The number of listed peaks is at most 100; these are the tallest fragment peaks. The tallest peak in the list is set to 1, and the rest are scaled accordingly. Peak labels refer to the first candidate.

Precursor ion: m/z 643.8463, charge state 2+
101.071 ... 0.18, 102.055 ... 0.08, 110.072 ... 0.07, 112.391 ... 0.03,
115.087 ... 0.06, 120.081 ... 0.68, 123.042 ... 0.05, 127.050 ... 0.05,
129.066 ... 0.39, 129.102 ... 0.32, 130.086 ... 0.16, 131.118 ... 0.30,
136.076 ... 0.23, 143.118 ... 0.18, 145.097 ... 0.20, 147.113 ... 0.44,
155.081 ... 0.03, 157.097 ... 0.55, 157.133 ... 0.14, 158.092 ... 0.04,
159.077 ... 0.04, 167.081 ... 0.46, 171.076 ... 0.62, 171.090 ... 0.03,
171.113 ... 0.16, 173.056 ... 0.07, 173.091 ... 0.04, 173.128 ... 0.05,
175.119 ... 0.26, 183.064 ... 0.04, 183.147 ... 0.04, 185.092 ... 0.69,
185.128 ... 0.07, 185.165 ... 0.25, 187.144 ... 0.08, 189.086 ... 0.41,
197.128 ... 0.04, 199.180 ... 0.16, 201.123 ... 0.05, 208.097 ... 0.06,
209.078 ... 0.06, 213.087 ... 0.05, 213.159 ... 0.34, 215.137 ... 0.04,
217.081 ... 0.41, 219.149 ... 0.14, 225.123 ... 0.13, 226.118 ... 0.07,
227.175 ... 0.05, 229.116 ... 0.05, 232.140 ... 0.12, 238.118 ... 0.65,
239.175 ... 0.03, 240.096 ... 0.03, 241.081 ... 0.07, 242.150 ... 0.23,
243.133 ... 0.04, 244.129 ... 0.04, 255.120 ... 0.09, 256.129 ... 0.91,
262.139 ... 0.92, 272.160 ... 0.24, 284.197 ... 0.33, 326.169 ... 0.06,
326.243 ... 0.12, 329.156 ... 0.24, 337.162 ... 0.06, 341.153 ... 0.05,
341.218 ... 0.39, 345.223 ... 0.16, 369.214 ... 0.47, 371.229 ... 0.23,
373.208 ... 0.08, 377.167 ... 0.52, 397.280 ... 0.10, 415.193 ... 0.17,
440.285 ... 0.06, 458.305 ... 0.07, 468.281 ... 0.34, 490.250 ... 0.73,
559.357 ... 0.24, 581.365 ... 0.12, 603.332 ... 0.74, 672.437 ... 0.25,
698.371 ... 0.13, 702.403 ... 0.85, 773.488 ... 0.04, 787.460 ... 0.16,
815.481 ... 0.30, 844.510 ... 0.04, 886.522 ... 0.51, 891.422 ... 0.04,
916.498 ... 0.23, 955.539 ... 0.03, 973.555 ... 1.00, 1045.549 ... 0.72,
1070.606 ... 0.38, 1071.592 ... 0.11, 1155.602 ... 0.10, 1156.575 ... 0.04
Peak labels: 101.071 (Imm-Q); 102.055 (Imm-E); 158.092 (y1-NH3); 175.119 (y1); 225.123 (b2-NH3); 232.140 (y2); 242.150 (b2); 345.223 (y3); 458.305 (y4); 559.357 (y5); 672.437 (y6); 787.460 (y7); 916.498 (y8); 1045.549 (y9); 1155.602 (y10-H2O); 1156.575 (y10-NH3)
ID: IQEEDLTILGR
Estimated confidence: strong, 90%
Next best: none close
Chemical formula: C55H95N15O20
Calculated mass: 1285.6878 Da
Precursor mass error: -7.6 ppm
Explained intensity: 13%
Precursor neutral mass: 1285.678 Da
Stretches of unproven order: I1-Q2

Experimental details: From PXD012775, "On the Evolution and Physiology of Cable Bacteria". Sample organism: Candidatus Electronema. Recorded for this sample: material: freshwater sediment enrichment lysate. Digestion enzyme: trypsin. Instrument | Q Exactive. Charge deconvolution was applied to those fragments whose charge was readable.